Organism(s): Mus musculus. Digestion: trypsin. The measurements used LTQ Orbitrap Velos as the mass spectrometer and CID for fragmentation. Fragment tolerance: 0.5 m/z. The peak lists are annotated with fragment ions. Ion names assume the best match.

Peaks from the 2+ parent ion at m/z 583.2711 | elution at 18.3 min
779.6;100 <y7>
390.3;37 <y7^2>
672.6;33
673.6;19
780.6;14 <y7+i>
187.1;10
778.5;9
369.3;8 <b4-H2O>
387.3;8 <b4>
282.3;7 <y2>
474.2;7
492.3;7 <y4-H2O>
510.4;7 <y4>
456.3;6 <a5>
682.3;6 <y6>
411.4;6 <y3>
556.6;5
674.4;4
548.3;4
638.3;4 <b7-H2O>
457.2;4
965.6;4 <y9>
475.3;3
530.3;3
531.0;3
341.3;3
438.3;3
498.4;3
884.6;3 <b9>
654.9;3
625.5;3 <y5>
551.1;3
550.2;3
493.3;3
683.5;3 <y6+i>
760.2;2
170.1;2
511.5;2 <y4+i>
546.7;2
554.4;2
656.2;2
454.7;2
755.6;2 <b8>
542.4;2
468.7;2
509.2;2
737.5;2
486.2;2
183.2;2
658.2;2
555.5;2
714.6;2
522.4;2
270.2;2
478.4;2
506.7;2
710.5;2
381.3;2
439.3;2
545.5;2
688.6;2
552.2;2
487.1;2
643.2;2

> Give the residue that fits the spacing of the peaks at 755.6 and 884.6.
The spacing of 129.0 matches glutamate (E), whose residue mass is 129.0.

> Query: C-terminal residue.
That is arginine (R).

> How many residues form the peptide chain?
Residue count: 11.

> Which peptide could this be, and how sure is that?
EAGEPGDVEPR[+10.0083]
How sure: 99%

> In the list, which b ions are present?
b4, b8 and b9.